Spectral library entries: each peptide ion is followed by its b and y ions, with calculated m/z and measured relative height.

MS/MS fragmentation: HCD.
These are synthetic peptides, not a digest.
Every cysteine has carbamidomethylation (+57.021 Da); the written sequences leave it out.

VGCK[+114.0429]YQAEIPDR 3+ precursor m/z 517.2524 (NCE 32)
157.097 / 8% = b2
175.119 / 52% = y1
194.103 / 9% = y3(2+)
290.146 / 4% = y2
315.166 / 3% = y5(2+)
317.128 / 7% = b3
361.668 / 4% = b5(2+)
387.199 / 100% = y3
425.697 / 3% = b6(2+)
500.283 / 55% = y4
559.266 / 11% = b4
617.315 / 3% = y9(2+)
629.325 / 54% = y5
697.330 / 3% = y10(2+)
700.362 / 71% = y6
722.329 / 12% = b5
828.421 / 15% = y7
850.388 / 8% = b6
921.425 / 4% = b7
991.484 / 11% = y8
1050.467 / 7% = b8

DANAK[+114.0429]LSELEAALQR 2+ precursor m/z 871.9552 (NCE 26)
175.119 / 9% = y1
301.114 / 12% = b3
303.178 / 13% = y2
372.151 / 24% = b4
416.262 / 17% = y3
487.299 / 15% = y4
558.336 / 21% = y5
614.289 / 31% = b5
686.383 / 15% = y11(2+)
687.378 / 25% = y6
721.902 / 23% = y12(2+)
727.373 / 27% = b6
778.923 / 24% = y13(2+)
800.462 / 20% = y7
814.442 / 12% = y14(2+)
929.505 / 23% = y8
943.448 / 12% = b8
1016.537 / 100% = y9
1056.532 / 13% = b9
1129.621 / 81% = y10
1185.575 / 8% = b10
1256.612 / 6% = b11
1327.649 / 6% = b12
1371.759 / 18% = y11
1440.733 / 6% = b13

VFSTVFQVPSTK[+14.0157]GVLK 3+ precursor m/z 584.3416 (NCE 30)
147.113 / 5% = y1
247.144 / 26% = b2
260.197 / 5% = y2
334.176 / 3% = b3
416.287 / 2% = y4
422.269 / 13% = y8(2+)
435.224 / 6% = b4
471.803 / 5% = y9(2+)
534.292 / 2% = b5
535.832 / 4% = y10(2+)
558.397 / 1% = y5
609.366 / 27% = y11(2+)
658.900 / 12% = y12(2+)
709.424 / 9% = y13(2+)
746.477 / 3% = y7
752.940 / 49% = y14(2+)
809.419 / 1% = b7
826.475 / 14% = y15(2+)
843.530 / 100% = y8
942.598 / 22% = y9
1070.657 / 11% = y10
1217.725 / 10% = y11

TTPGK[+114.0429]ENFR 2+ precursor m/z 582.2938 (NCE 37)
203.103 / 11% = b2
322.187 / 4% = y2
404.209 / 5% = y5(2+)
432.720 / 3% = y6(2+)
436.230 / 11% = y3
481.246 / 100% = y7(2+)
531.770 / 1% = y8(2+)
565.273 / 17% = y4
807.411 / 17% = y5
864.432 / 58% = y6
961.485 / 78% = y7

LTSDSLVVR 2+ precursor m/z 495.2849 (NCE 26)
175.119 / 3% = y1
215.139 / 32% = b2
274.187 / 3% = y2
373.256 / 6% = y3
417.198 / 2% = b4
438.743 / 5% = y8(2+)
486.340 / 3% = y4
504.230 / 1% = b5
573.372 / 13% = y5
688.399 / 13% = y6
775.431 / 100% = y7
876.479 / 30% = y8

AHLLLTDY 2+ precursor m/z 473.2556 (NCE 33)
182.081 / 82% = y1
209.103 / 56% = b2
297.108 / 31% = y2
322.187 / 100% = b3
398.156 / 2% = y3
435.271 / 63% = b4
548.355 / 26% = b5
649.403 / 6% = b6
764.430 / 9% = b7

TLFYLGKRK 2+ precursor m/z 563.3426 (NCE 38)
147.113 / 17% = y1
215.139 / 64% = b2
301.211 / 5% = y5(2+)
303.214 / 6% = y2
362.207 / 17% = b3
382.742 / 14% = y6(2+)
431.309 / 3% = y3
456.277 / 14% = y7(2+)
488.330 / 43% = y4
512.819 / 3% = y8(2+)
601.414 / 67% = y5
764.478 / 72% = y6
911.546 / 100% = y7
1024.630 / 3% = y8

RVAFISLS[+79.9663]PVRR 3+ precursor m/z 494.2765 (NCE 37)
166.114 / 5% = y2(2+)
175.119 / 59% = y1
264.174 / 41% = y4(2+)
327.214 / 30% = b3
430.288 / 4% = y3
474.282 / 100% = b4
527.341 / 7% = y4
587.366 / 36% = b5
674.398 / 33% = b6
787.482 / 11% = b7

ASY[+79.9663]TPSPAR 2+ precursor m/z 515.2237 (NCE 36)
159.076 / 8% = b2
175.119 / 8% = y1
246.156 / 1% = y2
264.150 / 6% = y5(2+)
314.674 / 1% = y6(2+)
343.209 / 17% = y3
402.106 / 10% = b3
430.241 / 10% = y4
479.705 / 1% = y8(2+)
503.154 / 4% = b4
527.294 / 100% = y5
628.341 / 29% = y6
871.371 / 23% = y7
958.403 / 5% = y8